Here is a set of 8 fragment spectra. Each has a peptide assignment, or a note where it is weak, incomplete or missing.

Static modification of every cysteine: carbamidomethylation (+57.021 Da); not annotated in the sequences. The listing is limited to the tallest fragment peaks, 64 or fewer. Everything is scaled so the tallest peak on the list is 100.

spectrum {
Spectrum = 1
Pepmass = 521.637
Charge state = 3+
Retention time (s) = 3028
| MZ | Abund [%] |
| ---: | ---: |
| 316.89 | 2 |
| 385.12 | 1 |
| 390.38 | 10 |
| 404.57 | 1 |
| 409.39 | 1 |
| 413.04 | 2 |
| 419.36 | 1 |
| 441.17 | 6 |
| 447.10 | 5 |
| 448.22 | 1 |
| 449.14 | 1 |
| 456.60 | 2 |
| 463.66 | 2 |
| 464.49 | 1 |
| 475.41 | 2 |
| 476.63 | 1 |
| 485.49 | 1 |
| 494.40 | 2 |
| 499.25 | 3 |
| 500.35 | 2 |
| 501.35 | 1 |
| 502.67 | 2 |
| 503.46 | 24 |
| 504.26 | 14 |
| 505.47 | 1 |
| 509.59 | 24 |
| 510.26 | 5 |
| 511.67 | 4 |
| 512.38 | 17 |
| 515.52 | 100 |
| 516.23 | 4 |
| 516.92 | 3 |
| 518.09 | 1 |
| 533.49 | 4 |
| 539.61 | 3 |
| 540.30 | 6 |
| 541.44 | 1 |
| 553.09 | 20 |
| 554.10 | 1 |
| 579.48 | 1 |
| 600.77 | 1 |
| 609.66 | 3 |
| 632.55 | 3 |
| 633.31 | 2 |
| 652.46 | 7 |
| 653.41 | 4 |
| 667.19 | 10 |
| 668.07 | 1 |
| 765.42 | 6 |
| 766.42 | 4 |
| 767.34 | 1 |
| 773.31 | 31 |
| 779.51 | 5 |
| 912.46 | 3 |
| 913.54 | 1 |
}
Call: QTDLVLIFVETKR picked at isotope +1, probability 99%
What each peak is: 503.46 [y8++]; 553.09 [y9++]; 667.19 [y11++]; 390.38 [y6++]; 652.46 [b6-H2O]; 540.30 [b5-NH3]; 447.10 [y7++]; 779.51 [y6]; 533.49 [y4]; 653.41 [b6-H2O iso1]; 609.66 [y10++]; 632.55 [y5]; 541.44 [b5-NH3 iso1]

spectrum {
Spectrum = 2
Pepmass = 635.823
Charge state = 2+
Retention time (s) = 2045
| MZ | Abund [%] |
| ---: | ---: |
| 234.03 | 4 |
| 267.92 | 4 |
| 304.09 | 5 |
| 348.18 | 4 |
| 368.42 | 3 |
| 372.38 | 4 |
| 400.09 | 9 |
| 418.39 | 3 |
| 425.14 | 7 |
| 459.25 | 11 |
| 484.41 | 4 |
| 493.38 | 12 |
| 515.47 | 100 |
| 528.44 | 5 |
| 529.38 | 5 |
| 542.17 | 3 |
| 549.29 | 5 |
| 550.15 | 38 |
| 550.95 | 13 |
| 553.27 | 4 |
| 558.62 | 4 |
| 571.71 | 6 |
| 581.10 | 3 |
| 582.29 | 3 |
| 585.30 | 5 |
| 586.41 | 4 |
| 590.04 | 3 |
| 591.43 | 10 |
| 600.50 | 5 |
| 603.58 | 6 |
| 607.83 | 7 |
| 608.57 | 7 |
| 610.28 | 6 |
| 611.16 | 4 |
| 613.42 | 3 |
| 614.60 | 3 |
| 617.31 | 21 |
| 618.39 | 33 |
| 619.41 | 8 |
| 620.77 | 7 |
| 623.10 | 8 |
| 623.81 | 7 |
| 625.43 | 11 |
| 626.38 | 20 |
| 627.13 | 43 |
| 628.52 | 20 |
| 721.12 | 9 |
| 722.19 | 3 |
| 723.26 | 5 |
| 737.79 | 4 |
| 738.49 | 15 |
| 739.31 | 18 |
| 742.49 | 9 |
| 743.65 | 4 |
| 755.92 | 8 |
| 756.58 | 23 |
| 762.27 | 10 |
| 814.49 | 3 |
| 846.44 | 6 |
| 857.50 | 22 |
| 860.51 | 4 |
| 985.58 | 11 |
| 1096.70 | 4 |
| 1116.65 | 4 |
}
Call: ATLQN(+0.98)NLPNER, probability 60%; else ATLQNN(+0.98)LPNER, probability 35%
Positional isomers that this scan does not fully resolve.
What each peak is (best match): 515.47 [y4]; 627.13 [precursor-H2O++]; 550.15 [y9++]; 756.58 [b7]; 857.50 [y7]; 626.38 [b6-NH3]; 628.52 [y5]; 738.49 [b7-H2O]; 493.38 [y8++]; 985.58 [y8]; 625.43 [b6-H2O]; 591.43 [y10-H2O++]; 742.49 [y6]; 600.50 [y10++]; 304.09 [y2]; 743.65 [y6 iso1]; 1096.70 [b10]; 418.39 [y3]

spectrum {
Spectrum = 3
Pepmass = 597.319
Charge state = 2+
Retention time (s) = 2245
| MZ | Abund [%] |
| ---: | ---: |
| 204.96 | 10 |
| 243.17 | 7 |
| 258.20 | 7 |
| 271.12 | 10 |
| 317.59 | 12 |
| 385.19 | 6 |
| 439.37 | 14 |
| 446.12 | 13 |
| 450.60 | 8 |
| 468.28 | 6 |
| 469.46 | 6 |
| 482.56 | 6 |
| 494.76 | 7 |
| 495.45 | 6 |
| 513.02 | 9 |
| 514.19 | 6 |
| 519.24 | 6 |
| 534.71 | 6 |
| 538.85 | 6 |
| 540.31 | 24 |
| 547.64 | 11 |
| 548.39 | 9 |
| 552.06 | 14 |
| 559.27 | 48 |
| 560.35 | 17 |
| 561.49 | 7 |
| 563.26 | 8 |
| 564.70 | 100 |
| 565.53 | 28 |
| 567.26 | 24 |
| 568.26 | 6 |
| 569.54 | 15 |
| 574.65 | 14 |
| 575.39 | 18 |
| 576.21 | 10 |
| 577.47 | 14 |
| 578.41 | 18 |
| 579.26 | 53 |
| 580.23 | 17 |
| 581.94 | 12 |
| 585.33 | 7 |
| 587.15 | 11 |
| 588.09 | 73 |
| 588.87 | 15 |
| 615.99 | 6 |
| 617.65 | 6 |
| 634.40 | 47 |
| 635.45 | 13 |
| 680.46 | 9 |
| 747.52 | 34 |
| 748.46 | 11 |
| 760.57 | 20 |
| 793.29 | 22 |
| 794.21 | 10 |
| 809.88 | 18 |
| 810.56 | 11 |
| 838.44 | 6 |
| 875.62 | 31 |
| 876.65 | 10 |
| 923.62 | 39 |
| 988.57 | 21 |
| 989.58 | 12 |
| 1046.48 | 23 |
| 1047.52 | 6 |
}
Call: GM(+15.99)IQIGSTLEK picked at isotope +1, probability 99%
What each peak is: 588.09 [precursor-H2O++]; 559.27 [b5]; 634.40 [y6]; 747.52 [y7]; 875.62 [y8]; 1046.48 [b10]; 988.57 [y9]; 560.35 [b5 iso1]; 577.47 [y5]; 635.45 [y6 iso1]; 446.12 [b4]; 989.58 [y9 iso1]; 748.46 [y7 iso1]; 204.96 [b2]; 876.65 [y8 iso1]; 494.76 [y9++]; 258.20 [y2-H2O]; 1047.52 [b10 iso1]

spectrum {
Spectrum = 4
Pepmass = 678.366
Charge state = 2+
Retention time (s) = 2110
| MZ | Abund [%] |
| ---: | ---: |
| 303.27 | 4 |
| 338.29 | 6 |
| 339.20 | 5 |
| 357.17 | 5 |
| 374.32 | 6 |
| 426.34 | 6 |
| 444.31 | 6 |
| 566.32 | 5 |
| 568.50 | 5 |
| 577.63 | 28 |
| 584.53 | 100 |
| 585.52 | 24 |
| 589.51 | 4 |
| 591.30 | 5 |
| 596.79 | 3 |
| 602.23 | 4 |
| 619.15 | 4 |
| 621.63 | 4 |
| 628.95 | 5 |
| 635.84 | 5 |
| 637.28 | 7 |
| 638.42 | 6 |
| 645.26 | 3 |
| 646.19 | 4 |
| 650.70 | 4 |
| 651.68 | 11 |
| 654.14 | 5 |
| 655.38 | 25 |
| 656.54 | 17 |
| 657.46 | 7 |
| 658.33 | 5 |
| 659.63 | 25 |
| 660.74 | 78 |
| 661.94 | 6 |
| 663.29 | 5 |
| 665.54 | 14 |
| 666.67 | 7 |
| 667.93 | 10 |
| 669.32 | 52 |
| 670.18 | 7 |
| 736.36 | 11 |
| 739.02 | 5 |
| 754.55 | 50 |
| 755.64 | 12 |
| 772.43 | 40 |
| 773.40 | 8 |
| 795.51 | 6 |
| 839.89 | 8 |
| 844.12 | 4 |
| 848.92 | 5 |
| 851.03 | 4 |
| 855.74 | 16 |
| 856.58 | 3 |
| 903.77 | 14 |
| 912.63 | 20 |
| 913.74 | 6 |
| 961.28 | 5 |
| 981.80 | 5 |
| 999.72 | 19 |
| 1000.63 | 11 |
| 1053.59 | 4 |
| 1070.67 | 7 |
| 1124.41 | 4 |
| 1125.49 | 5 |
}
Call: PSTASGTAVPLAAGR, probability 99%
What each peak is: 584.53 [y6]; 669.32 [precursor-H2O++]; 754.55 [y8]; 772.43 [b9]; 577.63 [y13-H2O++]; 655.38 [b8-H2O]; 585.52 [y6 iso1]; 912.63 [y10]; 999.72 [y11]; 855.74 [y9]; 665.54 [y7-H2O]; 755.64 [y8 iso1]; 1000.63 [y11 iso1]; 773.40 [b9 iso1]; 666.67 [y7-H2O iso1]; 1070.67 [y12]; 426.34 [b5-H2O]; 444.31 [b5]; 374.32 [y4]; 913.74 [y10 iso1]; 357.17 [b4]; 303.27 [y3]; 856.58 [y9 iso1]

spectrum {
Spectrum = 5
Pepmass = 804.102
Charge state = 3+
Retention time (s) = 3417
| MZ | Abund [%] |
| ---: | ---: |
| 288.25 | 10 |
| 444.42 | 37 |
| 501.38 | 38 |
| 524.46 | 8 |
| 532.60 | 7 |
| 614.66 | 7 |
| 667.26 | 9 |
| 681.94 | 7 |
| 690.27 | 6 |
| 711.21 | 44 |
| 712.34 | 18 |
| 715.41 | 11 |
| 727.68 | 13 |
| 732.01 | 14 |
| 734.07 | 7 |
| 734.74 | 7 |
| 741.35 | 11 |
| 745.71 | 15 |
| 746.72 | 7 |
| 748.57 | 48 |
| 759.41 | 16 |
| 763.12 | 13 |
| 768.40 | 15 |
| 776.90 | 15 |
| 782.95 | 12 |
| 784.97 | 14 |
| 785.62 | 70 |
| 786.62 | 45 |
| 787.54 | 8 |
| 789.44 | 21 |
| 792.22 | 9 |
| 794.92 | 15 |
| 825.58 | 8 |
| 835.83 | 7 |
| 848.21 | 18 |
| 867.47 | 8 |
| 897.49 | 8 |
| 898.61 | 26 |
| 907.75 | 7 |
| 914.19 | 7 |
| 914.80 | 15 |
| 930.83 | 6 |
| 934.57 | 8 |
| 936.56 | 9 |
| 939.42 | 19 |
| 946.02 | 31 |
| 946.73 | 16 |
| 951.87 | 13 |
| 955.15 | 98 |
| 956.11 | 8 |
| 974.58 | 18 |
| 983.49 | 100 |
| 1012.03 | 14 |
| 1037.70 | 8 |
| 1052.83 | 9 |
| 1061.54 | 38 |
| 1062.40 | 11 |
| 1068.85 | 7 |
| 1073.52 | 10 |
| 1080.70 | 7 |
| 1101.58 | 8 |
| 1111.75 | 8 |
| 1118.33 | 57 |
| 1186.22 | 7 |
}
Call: EPFRGVNPDEAVALGAATLGGVLR picked at isotope +1, probability 90%
What each peak is: 983.49 [b20++]; 955.15 [b19++]; 1118.33 [b23++]; 748.57 [b14++]; 501.38 [y5]; 1061.54 [b22++]; 444.42 [y4]; 946.02 [b19-H2O++]; 898.61 [b18++]; 974.58 [b20-H2O++]; 848.21 [b17++]; 776.90 [b15++]; 914.80 [y10]; 1012.03 [b21++]; 715.41 [y7]; 288.25 [y2]; 1052.83 [b22-H2O++]; 897.49 [b8]; 614.66 [y6]; 1080.70 [y12-H2O]

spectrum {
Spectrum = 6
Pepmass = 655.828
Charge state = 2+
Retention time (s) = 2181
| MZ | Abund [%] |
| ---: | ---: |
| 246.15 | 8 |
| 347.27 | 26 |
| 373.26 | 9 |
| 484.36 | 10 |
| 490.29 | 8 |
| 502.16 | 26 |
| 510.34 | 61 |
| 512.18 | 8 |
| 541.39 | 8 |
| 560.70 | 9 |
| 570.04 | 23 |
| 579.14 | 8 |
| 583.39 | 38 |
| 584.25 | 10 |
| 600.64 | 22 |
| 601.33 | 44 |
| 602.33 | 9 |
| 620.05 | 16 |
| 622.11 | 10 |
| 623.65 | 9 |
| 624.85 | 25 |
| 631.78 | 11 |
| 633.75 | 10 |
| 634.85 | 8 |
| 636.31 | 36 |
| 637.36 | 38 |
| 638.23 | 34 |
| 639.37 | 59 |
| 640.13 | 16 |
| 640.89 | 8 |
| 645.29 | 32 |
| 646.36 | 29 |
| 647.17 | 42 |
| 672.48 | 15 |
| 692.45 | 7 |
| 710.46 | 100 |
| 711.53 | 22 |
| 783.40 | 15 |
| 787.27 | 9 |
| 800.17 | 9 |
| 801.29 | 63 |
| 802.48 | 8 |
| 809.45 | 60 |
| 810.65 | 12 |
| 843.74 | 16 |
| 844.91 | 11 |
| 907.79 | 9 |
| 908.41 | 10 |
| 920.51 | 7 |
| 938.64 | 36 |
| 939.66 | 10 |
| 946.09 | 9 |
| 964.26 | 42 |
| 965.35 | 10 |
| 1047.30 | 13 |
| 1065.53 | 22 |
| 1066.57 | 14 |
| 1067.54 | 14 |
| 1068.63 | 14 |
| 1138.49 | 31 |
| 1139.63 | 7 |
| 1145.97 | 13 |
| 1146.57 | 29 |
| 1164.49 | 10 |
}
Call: ATAEQ(+0.98)VAEYTVK, probability 99%
What each peak is: 710.46 [y6]; 801.29 [b8]; 510.34 [y4]; 809.45 [y7]; 639.37 [y5]; 601.33 [b6]; 647.17 [precursor-H2O++]; 938.64 [y8]; 1138.49 [y10]; 1146.57 [b11-H2O]; 347.27 [y3]; 502.16 [b5]; 570.04 [y10++]; 711.53 [y6 iso1]; 1065.53 [b10]; 783.40 [b8-H2O]; 672.48 [b7]; 1066.57 [b10 iso1]; 1067.54 [y9]; 939.66 [y8 iso1]; 1164.49 [b11]; 373.26 [b4]; 602.33 [b6 iso1]; 246.15 [y2]; 802.48 [b8 iso1]; 1139.63 [y10 iso1]; 920.51 [y8-H2O]; 692.45 [y6-H2O]

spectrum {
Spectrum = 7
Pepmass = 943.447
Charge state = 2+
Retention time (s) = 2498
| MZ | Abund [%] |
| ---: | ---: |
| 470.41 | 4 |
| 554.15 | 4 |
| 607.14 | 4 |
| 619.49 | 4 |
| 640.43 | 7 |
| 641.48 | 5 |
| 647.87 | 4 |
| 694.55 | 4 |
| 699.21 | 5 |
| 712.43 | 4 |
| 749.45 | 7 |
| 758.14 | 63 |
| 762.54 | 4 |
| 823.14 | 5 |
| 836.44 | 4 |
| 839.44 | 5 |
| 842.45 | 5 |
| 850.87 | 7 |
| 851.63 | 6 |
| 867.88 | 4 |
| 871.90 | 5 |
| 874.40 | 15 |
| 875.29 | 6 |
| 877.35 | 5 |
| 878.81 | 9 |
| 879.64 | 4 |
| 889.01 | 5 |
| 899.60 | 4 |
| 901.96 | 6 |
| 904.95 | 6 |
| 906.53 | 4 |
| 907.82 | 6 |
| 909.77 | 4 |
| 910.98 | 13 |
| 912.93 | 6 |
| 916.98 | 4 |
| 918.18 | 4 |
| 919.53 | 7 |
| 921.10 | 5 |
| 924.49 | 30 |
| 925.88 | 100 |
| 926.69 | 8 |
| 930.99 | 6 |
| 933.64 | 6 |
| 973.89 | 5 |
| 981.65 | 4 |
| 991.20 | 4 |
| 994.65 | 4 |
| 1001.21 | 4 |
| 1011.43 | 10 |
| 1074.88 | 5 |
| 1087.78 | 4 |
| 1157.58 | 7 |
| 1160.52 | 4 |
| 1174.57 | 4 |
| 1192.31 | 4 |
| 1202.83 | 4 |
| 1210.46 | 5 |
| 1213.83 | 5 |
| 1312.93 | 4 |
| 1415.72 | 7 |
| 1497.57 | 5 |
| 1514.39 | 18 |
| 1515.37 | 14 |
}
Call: ALGEPENSNVYAGLCYK picked at isotope +1, probability 99%
What each peak is: 758.14 [y13++]; 1514.39 [y13]; 874.40 [y7]; 1515.37 [y13 iso1]; 1011.43 [b10]; 640.43 [y5]; 1415.72 [b14]; 875.29 [y7 iso1]; 470.41 [y3]

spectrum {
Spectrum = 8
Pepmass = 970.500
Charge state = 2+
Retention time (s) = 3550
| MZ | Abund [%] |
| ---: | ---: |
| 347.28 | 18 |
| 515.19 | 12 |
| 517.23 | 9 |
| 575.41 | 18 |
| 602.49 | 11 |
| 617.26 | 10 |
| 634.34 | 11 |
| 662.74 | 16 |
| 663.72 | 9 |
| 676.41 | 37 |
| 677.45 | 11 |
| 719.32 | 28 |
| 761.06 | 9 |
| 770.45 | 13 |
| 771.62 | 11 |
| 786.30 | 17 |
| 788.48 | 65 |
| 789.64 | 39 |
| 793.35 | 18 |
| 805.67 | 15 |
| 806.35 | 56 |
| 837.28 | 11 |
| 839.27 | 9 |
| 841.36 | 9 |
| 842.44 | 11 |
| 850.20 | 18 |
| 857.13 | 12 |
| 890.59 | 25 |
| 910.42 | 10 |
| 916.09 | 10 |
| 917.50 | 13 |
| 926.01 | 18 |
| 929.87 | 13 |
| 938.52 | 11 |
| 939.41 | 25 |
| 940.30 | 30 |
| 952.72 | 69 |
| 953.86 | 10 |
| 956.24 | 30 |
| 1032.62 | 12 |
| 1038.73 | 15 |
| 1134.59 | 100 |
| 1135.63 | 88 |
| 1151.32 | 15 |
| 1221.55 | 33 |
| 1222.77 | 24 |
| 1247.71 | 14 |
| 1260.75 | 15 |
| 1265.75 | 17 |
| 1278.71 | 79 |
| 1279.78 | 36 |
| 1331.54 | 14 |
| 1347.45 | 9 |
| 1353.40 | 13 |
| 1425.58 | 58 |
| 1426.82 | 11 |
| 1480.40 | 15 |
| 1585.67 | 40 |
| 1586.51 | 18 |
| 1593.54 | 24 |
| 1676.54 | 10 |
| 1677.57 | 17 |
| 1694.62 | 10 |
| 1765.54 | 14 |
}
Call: GALICFGSPFTLTDLTAR, probability 99%
What each peak is: 1134.59 [y10]; 1135.63 [y10 iso1]; 1278.71 [y12]; 788.48 [b8-H2O]; 1425.58 [y13]; 806.35 [b8]; 1585.67 [y14]; 789.64 [b8-H2O iso1]; 676.41 [y6]; 1279.78 [y12 iso1]; 1221.55 [y11]; 719.32 [b7]; 890.59 [y8]; 575.41 [y5]; 1586.51 [y14 iso1]; 850.20 [y15++]; 347.28 [y3]; 793.35 [y14++]; 1032.62 [b10-H2O]; 515.19 [b5]; 677.45 [y6 iso1]; 634.34 [a6]

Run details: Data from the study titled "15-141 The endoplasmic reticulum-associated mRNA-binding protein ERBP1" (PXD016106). The sample was sourced from Trypanosoma brucei. Sample details: material: bloodstream-form cells, affinity-purified protein complexes; extract: tandem affinity purification eluate. Proteins were proteolysed with trypsin. Mass spectrometer LTQ Orbitrap, fragmentation CID. Fragments were measured at unit resolution, so match them within 0.5 m/z.